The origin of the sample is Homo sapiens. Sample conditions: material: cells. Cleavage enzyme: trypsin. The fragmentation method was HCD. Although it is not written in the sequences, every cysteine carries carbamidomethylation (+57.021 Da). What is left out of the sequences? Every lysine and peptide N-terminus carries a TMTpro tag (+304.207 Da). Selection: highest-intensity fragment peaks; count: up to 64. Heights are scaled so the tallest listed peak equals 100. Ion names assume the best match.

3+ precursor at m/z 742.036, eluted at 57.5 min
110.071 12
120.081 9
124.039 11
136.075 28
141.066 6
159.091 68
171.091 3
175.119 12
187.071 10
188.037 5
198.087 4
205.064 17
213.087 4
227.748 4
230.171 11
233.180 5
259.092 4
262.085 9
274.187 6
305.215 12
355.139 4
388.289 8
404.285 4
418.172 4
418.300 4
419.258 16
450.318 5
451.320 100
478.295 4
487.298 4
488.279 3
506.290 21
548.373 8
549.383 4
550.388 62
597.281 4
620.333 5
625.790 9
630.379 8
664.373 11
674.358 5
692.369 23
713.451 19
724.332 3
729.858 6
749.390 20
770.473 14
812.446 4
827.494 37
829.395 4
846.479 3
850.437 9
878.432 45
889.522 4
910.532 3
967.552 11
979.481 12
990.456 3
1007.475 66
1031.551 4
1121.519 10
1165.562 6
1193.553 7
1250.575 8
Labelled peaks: 451.320 (y1 +K), 550.388 (y2 +V), 713.451 (y3 +Y), 770.473 (y4 +G), 827.494 (y5 +G), 1031.551 (y7 +GM[Oxidation]), 419.258 (b1 +N), 506.290 (b2 +S), 692.369 (b3 +W), 749.390 (b4 +G), 878.432 (b5 +E), 1007.475 (b6 +E), 1193.553 (b7 +W), 1250.575 (b8 +G), 910.532 (y6-CH4SO), 967.552 (y7-CH4SO), 488.279 (b2-H2O), 674.358 (b3-H2O), 990.456 (b6-NH3), 478.295 (a2), 664.373 (a3), 850.437 (a5), 979.481 (a6), 1165.562 (a7), 187.071 (GE internal), 205.064 (GM[Oxidation] internal), 259.092 (EE internal), 262.085 (GM[Oxidation]G internal), 136.075 (imm. Y), 159.091 (imm. W), 305.215 (tag ion)
Assignment: NSWGEEWGM[Oxidation]GGYVK
Assignment confidence: confident
Competing matches: none in contention
Formula: C88[13C]14H148N20[15N]4O29S
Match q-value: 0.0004
Observed mass: 2223.086 Da
Residues the ladder does not order: none